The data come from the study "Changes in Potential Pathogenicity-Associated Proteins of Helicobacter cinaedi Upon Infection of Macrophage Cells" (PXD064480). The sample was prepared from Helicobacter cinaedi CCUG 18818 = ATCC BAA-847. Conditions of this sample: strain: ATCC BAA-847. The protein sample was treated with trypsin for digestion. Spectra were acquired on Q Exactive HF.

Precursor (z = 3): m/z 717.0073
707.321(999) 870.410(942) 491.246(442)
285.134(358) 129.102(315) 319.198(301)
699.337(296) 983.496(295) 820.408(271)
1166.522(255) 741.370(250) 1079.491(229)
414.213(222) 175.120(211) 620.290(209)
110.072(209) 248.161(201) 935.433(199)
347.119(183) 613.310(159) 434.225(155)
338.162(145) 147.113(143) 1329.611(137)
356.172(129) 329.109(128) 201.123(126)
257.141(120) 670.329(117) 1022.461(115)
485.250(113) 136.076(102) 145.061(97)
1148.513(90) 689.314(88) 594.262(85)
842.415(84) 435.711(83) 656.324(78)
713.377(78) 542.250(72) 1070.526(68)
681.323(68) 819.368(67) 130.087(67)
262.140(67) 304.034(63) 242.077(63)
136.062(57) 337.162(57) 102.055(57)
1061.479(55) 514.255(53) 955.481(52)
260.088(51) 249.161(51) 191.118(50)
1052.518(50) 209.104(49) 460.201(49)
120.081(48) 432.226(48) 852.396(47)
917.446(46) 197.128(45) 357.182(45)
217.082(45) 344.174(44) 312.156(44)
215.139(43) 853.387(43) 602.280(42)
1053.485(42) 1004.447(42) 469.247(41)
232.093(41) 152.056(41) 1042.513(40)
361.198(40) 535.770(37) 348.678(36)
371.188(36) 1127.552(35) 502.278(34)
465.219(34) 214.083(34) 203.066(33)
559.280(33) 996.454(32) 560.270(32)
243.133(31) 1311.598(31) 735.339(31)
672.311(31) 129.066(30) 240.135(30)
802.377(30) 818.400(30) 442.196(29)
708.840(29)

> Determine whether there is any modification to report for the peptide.
Yes (deamidation on N18).

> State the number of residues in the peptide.
21 residues in total.

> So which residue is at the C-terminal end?
Lysine (K).

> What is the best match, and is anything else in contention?
YLHAQGAEISGSDISEGN(+0.98)ATK, probability 0.99

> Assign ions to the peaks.
102.06 -> immonium E | 110.07 -> immonium H | 129.07 -> GA internal | 129.10 -> y(1)-H2O | 130.09 -> y(1)-NH3 | 136.08 -> immonium Y | 145.06 -> SG internal | 147.11 -> y(1) | 201.12 -> IS internal | 203.07 -> SD internal | 209.10 -> y(4)-NH3++ | 214.08 -> SGS-H2O internal | 217.08 -> SE internal | 232.09 -> SGS internal | 242.08 -> GSD-H2O internal | 243.13 -> b(4)++ | 248.16 -> y(2) | 249.16 -> a(2) | 260.09 -> GSD internal | 319.20 -> y(3) | 337.16 -> HAQ internal | 347.12 -> SGSD internal | 371.19 -> b(7)++ | 414.21 -> b(3) | 434.23 -> y(4) | 435.71 -> b(8)++ | 485.25 -> b(4) | 491.25 -> y(5) | 535.77 -> b(10)++ | 602.28 -> y(6)-H2O | 613.31 -> b(5) | 620.29 -> y(6) | 670.33 -> b(6) | 689.31 -> y(7)-H2O | 707.32 -> y(7) | 713.38 -> a(7) | 741.37 -> b(7) | 820.41 -> y(8) | 842.42 -> a(8) | 852.40 -> b(8)-H2O | 853.39 -> b(8)-NH3 | 870.41 -> b(8) | 935.43 -> y(9) | 983.50 -> b(9) | 1004.45 -> y(10)-H2O | 1022.46 -> y(10) | 1052.52 -> b(10)-H2O | 1061.48 -> y(11)-H2O | 1070.53 -> b(10) | 1079.49 -> y(11) | 1127.55 -> b(11) | 1148.51 -> y(12)-H2O | 1166.52 -> y(12) | 1311.60 -> b(13)-H2O | 1329.61 -> b(13)